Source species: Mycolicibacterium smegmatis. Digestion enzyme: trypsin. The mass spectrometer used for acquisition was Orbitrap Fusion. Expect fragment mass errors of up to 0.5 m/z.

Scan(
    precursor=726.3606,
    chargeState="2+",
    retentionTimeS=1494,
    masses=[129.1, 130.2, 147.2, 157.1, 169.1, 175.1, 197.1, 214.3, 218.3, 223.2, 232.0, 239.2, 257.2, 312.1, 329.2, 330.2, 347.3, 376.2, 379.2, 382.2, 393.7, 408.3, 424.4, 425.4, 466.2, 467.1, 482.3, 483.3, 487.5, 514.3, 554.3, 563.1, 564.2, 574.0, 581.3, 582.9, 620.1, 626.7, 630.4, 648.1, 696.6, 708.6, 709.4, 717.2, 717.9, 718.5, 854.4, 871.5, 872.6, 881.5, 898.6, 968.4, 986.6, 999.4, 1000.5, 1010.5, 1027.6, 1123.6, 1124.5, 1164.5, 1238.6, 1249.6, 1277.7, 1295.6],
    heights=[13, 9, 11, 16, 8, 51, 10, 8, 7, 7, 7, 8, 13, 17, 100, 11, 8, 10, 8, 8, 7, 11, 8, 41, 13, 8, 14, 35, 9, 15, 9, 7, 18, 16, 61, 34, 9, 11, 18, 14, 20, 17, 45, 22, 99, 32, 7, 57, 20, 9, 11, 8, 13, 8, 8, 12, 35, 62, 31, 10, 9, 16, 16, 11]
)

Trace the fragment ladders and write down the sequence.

The precursor sits at m/z 726.3606 with charge 2+, so the neutral mass is 1450.707 Da.

y ladder, starting at 19.018 for water plus a proton, read from the C-terminus:
y1 175.1: +156.1 = R
y3 425.4: +250.3 = perhaps H + L/I, or S + Y (order unknown)
y4 554.3: +128.9 = E
y(n) 871.5: +317.2 = perhaps M + W (order unknown)
y(n) 986.6: +115.1 = D
y(n) 1123.6: +137.0 = H
y(n) 1238.6: +115.0 = D
y(n) 1295.6: +57.0 = G
Spacing between the final y ion and MH+: 156.1 = R

b ladder (N-terminus first), start = proton (1.007):
b2 214.3: +213.3 = perhaps G + R, or N + V (order unknown)
b3 329.2: +114.9 = D
b4 466.2: +137.0 = H
b5 581.3: +115.1 = D
b(n) 1027.6: +446.3 = unidentified residues
b(n) 1164.5: +136.9 = H
b(n) 1277.7: +113.2 = L/I
Between the last b ion and the whole peptide (MH+ - H2O): 156.0 = R

That gives RGDHD[gap 317.2]EHLR; these steps do not settle the rest. I and L are not distinguished.

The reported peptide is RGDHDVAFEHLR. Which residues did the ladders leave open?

VAF accounts for the 317.2 gap (calc. 317.174).
Whole peptide: calculated 1450.707 Da, measured 1450.707.

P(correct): 0.99
Matched peaks: 129.1 = a(1), 157.1 = y(1)-H2O, 175.1 = y(1), 197.1 = b(2)-NH3, 214.3 = b(2), 312.1 = b(3)-NH3, 329.2 = b(3), 376.2 = b(7)(2+), 408.3 = y(3)-NH3, 425.4 = y(3), 466.2 = b(4), 514.3 = b(9)(2+), 554.3 = y(4), 563.1 = b(5)-H2O, 564.2 = b(5)-NH3, 581.3 = b(5), 582.9 = b(10)(2+), 620.1 = y(10)(2+), 717.9 = precursor-H2O(2+), 854.4 = y(7)-NH3, 871.5 = y(7), 872.6 = y(7) 13C, 881.5 = b(8)-NH3, 968.4 = y(8)-H2O, 986.6 = y(8), 1010.5 = b(9)-NH3, 1027.6 = b(9), 1123.6 = y(9), 1124.5 = y(9) 13C, 1164.5 = b(10), 1238.6 = y(10), 1249.6 = a(11), 1277.7 = b(11), 1295.6 = y(11)